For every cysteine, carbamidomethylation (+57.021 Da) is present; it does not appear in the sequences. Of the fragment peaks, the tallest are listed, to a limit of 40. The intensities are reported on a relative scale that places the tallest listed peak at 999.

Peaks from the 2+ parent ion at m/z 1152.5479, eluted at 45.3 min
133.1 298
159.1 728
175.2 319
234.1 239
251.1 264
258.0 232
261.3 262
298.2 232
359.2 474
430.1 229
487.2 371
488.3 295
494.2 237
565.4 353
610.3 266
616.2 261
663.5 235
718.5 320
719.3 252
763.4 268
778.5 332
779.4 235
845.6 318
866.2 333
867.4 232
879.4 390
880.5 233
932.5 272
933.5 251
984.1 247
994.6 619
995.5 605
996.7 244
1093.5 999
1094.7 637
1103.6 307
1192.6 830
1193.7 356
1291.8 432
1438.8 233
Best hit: SYWGDQEFVVVDTGGVMTVSK
Reliability: confident, 99%
Other possibilities: none
Chemical formula: C103H154N24O34S
Calculated mass: 2303.0780 Da
Precursor mass error: +1.4 ppm
Cleavages seen: 11 of 20
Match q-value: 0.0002
Order not shown by the fragments: S1-Y2, W3-G4, D5-E7, G14-V16, M17-V19, S20-K21
Peak identities:
1093.5 → y11
1192.6 → y12
159.1 → imm. W
1094.7 → y11 iso1
994.6 → y10
1291.8 → y13
879.4 → y9
1193.7 → y12 iso1
565.4 → y5
866.2 → b7
778.5 → y8
251.1 → b2
234.1 → y2
494.2 → b4
880.5 → y9 iso1
1438.8 → y14

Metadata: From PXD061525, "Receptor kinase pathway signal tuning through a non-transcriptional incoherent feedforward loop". Taxon: Arabidopsis thaliana. Sample details: treatment: mock; material: seedlings; time: 2 h treatment; extract: anti-GFP immunoprecipitate, MAKR5 gel band 60-100 kDa. Protease used: trypsin. The peptides were measured on Orbitrap Fusion. MS2 resolution: low (0.5 m/z tolerance).